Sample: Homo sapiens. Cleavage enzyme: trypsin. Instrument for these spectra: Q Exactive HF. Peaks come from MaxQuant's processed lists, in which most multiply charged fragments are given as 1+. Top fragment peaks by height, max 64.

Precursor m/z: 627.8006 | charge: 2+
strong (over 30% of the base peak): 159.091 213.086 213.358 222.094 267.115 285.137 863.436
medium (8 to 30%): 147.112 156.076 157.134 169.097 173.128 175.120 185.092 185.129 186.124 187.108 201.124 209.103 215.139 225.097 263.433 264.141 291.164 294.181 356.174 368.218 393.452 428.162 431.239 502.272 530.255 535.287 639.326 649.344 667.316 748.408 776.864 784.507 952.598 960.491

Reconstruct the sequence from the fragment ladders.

The precursor has m/z 627.8006 and charge 2+, which gives a neutral mass of 1253.587 Da.

The y series goes from the C-terminus, and its starting value is water plus a proton (19.018):
y1 147.112: +128.094 = K
y2 294.181: +147.069 = F
y3 431.239: +137.058 = H
y4 502.272: +71.033 = A
y5 649.344: +147.072 = F
y6 748.408: +99.064 = V
y7 863.436: +115.028 = D
y8 960.491: +97.055 = P
Last y ion to MH+: 294.10 = a mass that would fit F + M(+15.99), or M + Y

Partial sequence: [294.10]PDVFAHFK.

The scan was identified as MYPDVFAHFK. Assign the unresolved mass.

MY weighs 294.104, for the gap of 294.10.
Total: 1253.590 Da calculated, 1253.587 Da from the precursor.

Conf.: high
Fragment matches: 267.115 (a2) | 863.436 (y7) | 147.112 (y1) | 431.239 (y3) | 294.181 (y2) | 356.174 (internal FAH) | 502.272 (y4) | 960.491 (y8) | 748.408 (y6) | 667.316 (internal PDVFAH) | 649.344 (y5)